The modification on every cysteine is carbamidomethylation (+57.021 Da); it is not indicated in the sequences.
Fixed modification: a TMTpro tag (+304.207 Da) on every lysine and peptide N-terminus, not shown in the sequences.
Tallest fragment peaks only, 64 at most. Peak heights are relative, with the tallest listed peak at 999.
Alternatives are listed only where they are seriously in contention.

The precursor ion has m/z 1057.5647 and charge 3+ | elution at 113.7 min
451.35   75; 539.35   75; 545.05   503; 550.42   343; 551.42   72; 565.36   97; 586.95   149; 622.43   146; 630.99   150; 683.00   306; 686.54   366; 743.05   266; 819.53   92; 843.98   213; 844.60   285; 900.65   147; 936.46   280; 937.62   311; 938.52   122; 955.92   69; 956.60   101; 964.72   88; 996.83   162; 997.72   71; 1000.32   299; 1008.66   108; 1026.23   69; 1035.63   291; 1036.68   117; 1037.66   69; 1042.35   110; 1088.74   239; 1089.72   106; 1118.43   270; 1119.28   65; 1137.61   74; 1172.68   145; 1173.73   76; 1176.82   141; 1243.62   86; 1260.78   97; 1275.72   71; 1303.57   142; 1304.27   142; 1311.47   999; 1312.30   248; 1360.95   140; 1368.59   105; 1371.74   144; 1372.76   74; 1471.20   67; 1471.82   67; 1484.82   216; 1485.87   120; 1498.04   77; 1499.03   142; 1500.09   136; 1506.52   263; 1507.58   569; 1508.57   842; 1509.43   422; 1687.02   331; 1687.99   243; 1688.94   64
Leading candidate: MEGGGAEVHAQLPSLEGDLRGPDVK
Reliability: 0.99
Mods: only the fixed ones | Error: +1.1 ppm | Intensity explained: 58% | Bond coverage: 13 of 24 | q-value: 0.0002 | Protein: Neuroblast differentiation-associated protein AHNAK (AHNAK, Q09666) | Protein's organism: Homo sapiens | Order not shown by the fragments: G3-E7, P13-E16, G17-D18, L19-R20, G21-D23
Fragment matches: y_1 (451.35) | y_7 2+ (545.05) | y_2 (550.42) | y_2 isotope (551.42) | b_2 (565.36) | b_9 2+ (586.95) | b_3 or b_10 2+ (622.43) | y_9 2+ (630.99) | b_11 2+ (686.54) | b_12 2+ (743.05) | y_5 (819.53) | y_13 2+ (843.98) | y_14 2+ (900.65) | b_7 (936.46) | y_15 2+ (964.72) | y_16 2+ (1000.32) | b_8 (1035.63) | b_8 isotope (1036.68) | b_18 2+ (1042.35) | y_7 (1088.74) | y_7 isotope (1089.72) | y_18 2+ (1118.43) | b_9 (1172.68) | b_20 2+ (1176.82) | b_10 (1243.62) | y_9 (1260.78) | y_23 2+ (1303.57) | b_23 2+ (1311.47) | b_24 2+ (1360.95) | y_24 2+ (1368.59) | b_11 (1371.74) | b_12 (1484.82) | y_13 (1687.02) | y_13 isotope (1687.99)

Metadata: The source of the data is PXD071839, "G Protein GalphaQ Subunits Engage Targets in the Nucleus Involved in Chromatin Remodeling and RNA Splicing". Sampled organism(s): Homo sapiens. Recorded for this sample: strain: HEK293A; material: cells; extract: streptavidin pulldown of biotinylated proteins; multiplexed conditions: Galphaq(Q209L)-TurboID, Galphaq(wild type)-TurboID, TurboID-CaaX control. Protein cleavage by trypsin. Peptides were fragmented with CID and the spectra were recorded on Orbitrap Fusion. MS2 resolution: low (0.5 m/z tolerance).